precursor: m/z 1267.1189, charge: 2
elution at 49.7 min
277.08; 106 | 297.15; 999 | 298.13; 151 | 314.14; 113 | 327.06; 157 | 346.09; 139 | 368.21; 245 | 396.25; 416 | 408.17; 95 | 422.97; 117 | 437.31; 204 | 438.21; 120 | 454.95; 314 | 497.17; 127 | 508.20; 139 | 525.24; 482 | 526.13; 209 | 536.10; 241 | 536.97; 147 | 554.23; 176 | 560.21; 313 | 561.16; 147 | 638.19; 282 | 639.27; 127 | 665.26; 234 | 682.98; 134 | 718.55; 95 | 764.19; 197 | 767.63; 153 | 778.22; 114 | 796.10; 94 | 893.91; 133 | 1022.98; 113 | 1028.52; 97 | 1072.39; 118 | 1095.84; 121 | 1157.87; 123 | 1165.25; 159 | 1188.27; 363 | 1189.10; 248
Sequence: SAPAQVEIEFNEPVEEGFHYIK
Reliability: confident
Elemental formula: C116H169N27O37
Calculated mass: 2532.2173 Da
Precursor error: +2.4 ppm
Share of listed intensity explained: 35%
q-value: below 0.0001
Protein match: Copper transport protein CutJ (cutJ, C0SP95)
Protein positions: 40-61
Protein's organism: Bacillus subtilis
Neutral mass: 2532.223 Da
Marked peaks:
277.08; 106 [unassigned] | 297.15; 999 [unassigned] | 298.13; 151 [unassigned] | 314.14; 113 [unassigned] | 327.06; 157 [b4] | 346.09; 139 [unassigned] | 368.21; 245 [unassigned] | 396.25; 416 [unassigned] | 408.17; 95 [unassigned] | 422.97; 117 [y3] | 437.31; 204 [b5-H2O] | 438.21; 120 [unassigned] | 454.95; 314 [b5] | 497.17; 127 [unassigned] | 508.20; 139 [unassigned] | 525.24; 482 [unassigned] | 526.13; 209 [unassigned] | 536.10; 241 [b6-H2O] | 536.97; 147 [unassigned] | 554.23; 176 [b6] | 560.21; 313 [y4] | 561.16; 147 [y4 isotope] | 638.19; 282 [unassigned] | 639.27; 127 [unassigned] | 665.26; 234 [b7-H2O] | 682.98; 134 [unassigned] | 718.55; 95 [unassigned] | 764.19; 197 [y6] | 767.63; 153 [unassigned] | 778.22; 114 [b8-H2O] | 796.10; 94 [b8 or y13-H2O^2] | 893.91; 133 [unassigned] | 1022.98; 113 [unassigned] | 1028.52; 97 [unassigned] | 1072.39; 118 [b10] | 1095.84; 121 [unassigned] | 1157.87; 123 [unassigned] | 1165.25; 159 [unassigned] | 1188.27; 363 [y20^2] | 1189.10; 248 [unassigned]

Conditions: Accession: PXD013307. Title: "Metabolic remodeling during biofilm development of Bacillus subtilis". Taxonomy: Bacillus subtilis subsp. subtilis NCIB 3610 = ATCC 6051 = DSM 10. Proteins were subjected to digestion with trypsin. The experiment used HCD for fragmentation. Fragment tolerance: 0.5 m/z.